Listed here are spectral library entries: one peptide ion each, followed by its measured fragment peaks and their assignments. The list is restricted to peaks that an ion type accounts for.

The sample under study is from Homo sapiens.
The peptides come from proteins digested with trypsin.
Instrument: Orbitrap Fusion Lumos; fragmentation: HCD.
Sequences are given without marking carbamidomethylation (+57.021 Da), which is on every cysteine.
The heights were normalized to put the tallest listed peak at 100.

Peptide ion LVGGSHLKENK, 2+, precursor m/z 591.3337
110.071 : 10 immonium H;
129.102 : 25 y1-H2O;
147.113 : 12 y1;
185.165 : 87 a2;
213.160 : 26 b2;
261.156 : 19 y2;
476.254 : 13 y9-H2O++;
485.259 : 64 y9++;
518.292 : 16 y4;
534.794 : 38 y10++;
582.330 : 14 precursor-H2O++;
582.827 : 16 precursor-NH3++;
631.377 : 12 y5;
664.377 : 10 b7;
768.436 : 9 y6;
921.514 : 9 b9;
951.500 : 9 y9-H2O;
952.491 : 13 y9-NH3;
969.510 : 100 y9
Confidence in the match: almost certain

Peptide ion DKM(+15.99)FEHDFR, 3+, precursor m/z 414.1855
120.081 : 60 immonium F;
175.119 : 38 y1;
226.119 : 45 b2-H2O;
244.129 : 26 b2;
287.640 : 36 y4++;
322.187 : 100 y2;
392.853 : 33 precursor-CH4SO+++;
425.696 : 20 y6++;
437.214 : 52 y3;
467.214 : 60 y7-CH4SO++;
499.213 : 26 y7++;
574.273 : 35 y4;
703.315 : 21 y5
Confidence in the match: almost certain

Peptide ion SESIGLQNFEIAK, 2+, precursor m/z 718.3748
129.102 : 5 y1-H2O;
147.113 : 6 y1;
189.087 : 20 a2;
201.123 : 7 y2-NH3;
217.082 : 38 b2;
218.150 : 12 y2;
258.145 : 6 internal SIG;
286.103 : 43 b3-H2O;
304.114 : 32 b3;
331.234 : 9 y3;
391.162 : 4 internal NFE;
399.188 : 7 b4-H2O;
456.209 : 4 b5-H2O;
460.277 : 8 y4;
519.220 : 3 internal QNFE;
607.345 : 8 y5;
721.388 : 20 y6;
831.436 : 3 y7-H2O;
832.422 : 13 y7-NH3;
849.446 : 28 y7;
962.529 : 17 y8;
1002.525 : 5 y9-NH3;
1019.551 : 100 y9;
1132.635 : 12 y10;
1219.666 : 18 y11
Confidence in the match: almost certain

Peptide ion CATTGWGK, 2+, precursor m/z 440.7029
129.102 : 18 y1-H2O;
130.086 : 8 y1-NH3;
133.043 : 41 a1;
147.113 : 14 y1;
159.092 : 15 immonium W;
186.124 : 9 y2-H2O;
204.080 : 100 a2;
204.134 : 46 y2;
232.075 : 27 b2;
244.108 : 5 internal GW;
333.123 : 11 b3;
390.214 : 19 y3;
431.697 : 17 precursor-H2O++;
447.235 : 43 y4;
548.282 : 38 y5;
631.319 : 5 y6-H2O;
649.330 : 88 y6;
702.357 : 8 y7-H2O;
720.367 : 27 y7
Confidence in the match: almost certain